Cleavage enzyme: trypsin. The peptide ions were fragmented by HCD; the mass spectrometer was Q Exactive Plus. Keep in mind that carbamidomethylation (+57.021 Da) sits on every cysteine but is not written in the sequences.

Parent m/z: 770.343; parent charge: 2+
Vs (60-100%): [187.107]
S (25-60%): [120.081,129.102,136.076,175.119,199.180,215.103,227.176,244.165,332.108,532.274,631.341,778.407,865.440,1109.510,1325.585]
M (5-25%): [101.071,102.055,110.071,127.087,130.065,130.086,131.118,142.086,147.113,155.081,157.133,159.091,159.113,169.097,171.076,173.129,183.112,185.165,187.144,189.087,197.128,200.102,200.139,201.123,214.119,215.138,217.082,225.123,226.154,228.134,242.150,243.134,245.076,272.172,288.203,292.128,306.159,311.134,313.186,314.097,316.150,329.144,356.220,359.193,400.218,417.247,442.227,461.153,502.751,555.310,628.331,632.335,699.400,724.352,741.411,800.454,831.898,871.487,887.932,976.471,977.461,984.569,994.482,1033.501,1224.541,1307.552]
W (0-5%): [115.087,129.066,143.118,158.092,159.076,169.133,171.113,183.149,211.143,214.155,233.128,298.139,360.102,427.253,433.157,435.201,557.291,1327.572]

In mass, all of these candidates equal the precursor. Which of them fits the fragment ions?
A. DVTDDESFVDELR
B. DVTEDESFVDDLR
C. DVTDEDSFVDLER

DVTDDESFVDELR (A). Matched b and y fragment ions: 13 for A, 6 for B and 11 for C.

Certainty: firm, 99%
Ion assignments: 175.12 is y1+, 288.20 is y2+, 417.25 is y3+, 532.27 is y4+, 631.34 is y5+, 778.41 is y6+, 865.44 is y7+, 994.48 is y8+, 1109.51 is y9+, 1224.54 is y10+, 1325.59 is y11+, 215.10 is b2+, 316.15 is b3+, 158.09 is y1-NH3+, 400.22 is y3-NH3+, 976.47 is y8-H2O+, 977.46 is y8-NH3+, 298.14 is b3-H2O+, 187.11 is a2+, 173.13 is int. VT-CO, 183.11 is int. VT-H2O, 189.09 is int. TD-CO, 201.12 is int. VT, 215.14 is int. EL-CO, 217.08 is int. TD, 225.12 is int. EL-H2O, 243.13 is int. EL, 245.08 is int. DE, 314.10 is int. TDD-H2O, 332.11 is int. TDD, 360.10 is int. DDE, 461.15 is int. TDDE, 102.06 is imm. E, 120.08 is imm. F